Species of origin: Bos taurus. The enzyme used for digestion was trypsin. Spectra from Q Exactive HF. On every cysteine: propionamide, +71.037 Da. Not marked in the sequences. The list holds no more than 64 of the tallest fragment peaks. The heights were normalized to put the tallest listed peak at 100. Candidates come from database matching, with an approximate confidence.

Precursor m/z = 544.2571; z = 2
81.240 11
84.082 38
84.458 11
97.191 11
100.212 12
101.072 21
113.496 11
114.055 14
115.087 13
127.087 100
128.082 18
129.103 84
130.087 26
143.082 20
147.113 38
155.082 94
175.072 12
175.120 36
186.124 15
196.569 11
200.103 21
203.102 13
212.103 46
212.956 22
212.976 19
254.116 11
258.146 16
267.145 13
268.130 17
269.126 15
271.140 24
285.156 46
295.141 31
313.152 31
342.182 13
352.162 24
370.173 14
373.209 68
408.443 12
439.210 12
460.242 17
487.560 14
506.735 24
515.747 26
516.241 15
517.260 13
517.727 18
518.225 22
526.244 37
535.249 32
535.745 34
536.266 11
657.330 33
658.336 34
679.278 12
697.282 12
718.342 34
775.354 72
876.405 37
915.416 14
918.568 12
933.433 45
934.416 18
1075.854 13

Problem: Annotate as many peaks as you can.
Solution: 147.113 is y1; 373.209 is y3; 460.242 is y4; 517.260 is y5; 718.342 is y8; 775.354 is y9; 876.405 is y10; 933.433 is y11; 515.747 is y12++; 155.082 is b2; 212.103 is b3; 313.152 is b4; 370.173 is b5; 129.103 is y1-H2O; 130.087 is y1-NH3; 258.146 is y2-H2O; 915.416 is y11-H2O; 506.735 is y12-H2O++; 295.141 is b4-H2O; 352.162 is b5-H2O; 697.282 is b10-H2O; 127.087 is a2; 285.156 is a4; 535.249 is prec-H2O++; 535.745 is prec-NH3++; 84.082 is immonium K-NH3

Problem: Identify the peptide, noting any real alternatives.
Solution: GPGTGGGSGSPEK
Conf.: 0.90

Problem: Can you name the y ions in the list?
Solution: y1, y3, y4, y5, y8, y9, y10, y11 and y12.